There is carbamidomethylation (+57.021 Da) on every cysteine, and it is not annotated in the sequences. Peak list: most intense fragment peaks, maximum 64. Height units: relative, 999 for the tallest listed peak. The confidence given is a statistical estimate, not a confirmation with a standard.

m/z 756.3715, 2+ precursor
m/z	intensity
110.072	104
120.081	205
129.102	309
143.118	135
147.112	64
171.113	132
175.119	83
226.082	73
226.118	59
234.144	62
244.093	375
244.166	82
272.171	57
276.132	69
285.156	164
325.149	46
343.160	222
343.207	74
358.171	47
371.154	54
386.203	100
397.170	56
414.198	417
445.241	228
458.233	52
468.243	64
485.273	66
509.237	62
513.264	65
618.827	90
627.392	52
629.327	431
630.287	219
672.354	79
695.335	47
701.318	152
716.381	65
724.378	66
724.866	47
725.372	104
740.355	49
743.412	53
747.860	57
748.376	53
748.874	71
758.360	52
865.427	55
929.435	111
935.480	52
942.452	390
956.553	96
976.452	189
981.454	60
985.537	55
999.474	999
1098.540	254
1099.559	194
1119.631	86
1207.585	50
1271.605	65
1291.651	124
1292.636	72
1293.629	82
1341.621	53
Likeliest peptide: AVNEVGPSEPSPNSK
Match confidence: 99%
Alternatives: none in contention
Elemental formula: C63H102N18O25; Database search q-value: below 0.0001; Residues whose order the peaks leave open: A1-V2, P7-S8, P10-S11, P12-N13
Explained peaks:
999.474: y10
629.327: y6
414.198: b4
942.452: y9
244.093: int(NE)
129.102: y1-H2O
1098.540: y11
445.241: y4
343.160: int(VNE)
285.156: b3
143.118: a2
171.113: b2
386.203: a4
226.082: int(NE-H2O)
485.273: a5
513.264: b5
147.112: y1
234.144: y2
981.454: y10-H2O
747.860: parent-NH3++
397.170: b4-NH3
371.154: int(GPSE)
1341.621: y13
758.360: y7
740.355: y7-H2O
325.149: int(VNE-H2O)

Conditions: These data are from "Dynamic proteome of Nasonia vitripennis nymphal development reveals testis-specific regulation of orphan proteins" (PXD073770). The sample originates from Nasonia vitripennis. Protease: trypsin. Analysis was carried out on Q Exactive HF.